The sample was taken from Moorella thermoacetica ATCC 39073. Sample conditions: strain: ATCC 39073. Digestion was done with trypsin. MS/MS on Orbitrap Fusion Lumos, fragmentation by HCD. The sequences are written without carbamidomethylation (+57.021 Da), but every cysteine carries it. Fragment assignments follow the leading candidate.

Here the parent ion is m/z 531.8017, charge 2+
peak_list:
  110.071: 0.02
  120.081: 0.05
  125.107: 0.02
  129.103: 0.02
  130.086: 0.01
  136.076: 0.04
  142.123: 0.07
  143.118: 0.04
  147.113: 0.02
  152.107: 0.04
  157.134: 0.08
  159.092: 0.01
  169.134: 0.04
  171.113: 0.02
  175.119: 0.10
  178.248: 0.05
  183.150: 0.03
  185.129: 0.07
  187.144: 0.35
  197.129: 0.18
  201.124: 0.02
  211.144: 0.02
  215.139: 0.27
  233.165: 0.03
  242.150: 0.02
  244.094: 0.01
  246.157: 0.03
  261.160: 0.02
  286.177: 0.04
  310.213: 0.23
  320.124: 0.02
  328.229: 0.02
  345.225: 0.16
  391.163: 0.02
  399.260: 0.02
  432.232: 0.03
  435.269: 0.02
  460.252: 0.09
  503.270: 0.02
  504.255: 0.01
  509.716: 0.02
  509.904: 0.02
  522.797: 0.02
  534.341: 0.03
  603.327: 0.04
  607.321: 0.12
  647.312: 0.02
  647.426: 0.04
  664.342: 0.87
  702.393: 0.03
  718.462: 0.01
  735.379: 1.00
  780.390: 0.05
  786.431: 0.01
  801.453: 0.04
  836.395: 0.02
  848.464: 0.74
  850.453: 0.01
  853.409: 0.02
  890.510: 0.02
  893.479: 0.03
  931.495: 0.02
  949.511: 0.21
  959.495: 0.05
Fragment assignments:
y1+ +R: 175.12
y2+ +A: 246.16
y3+ +V: 345.23
y4+ +D: 460.25
y5+ +F: 607.32
y6+ +G: 664.34
y7+ +A: 735.38
y8+ +L: 848.46
y9+ +T: 949.51
b2+ +LT: 215.14
b4+ +LA: 399.26
y6-NH3+: 647.31
y9-H2O+: 931.50
b2-H2O+: 197.13
b3-H2O+: 310.21
a2+: 187.14
p-H2O++: 522.80
int VA-CO: 143.12
int LA-CO: 157.13
int VA: 171.11
int LA: 185.13
int LAG: 242.15
int TLA: 286.18
int GFD: 320.12
int AGFD: 391.16
F immonium: 120.08
Sequence: LTLAGFDVAR - 0.99
Formula: C48H79N13O14 | Mass error: +1.8 ppm | Matched intensity: 82% | Bond coverage: 9 of 9 | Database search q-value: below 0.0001 | Precursor neutral mass: 1061.589 Da | Order not shown by the fragments: none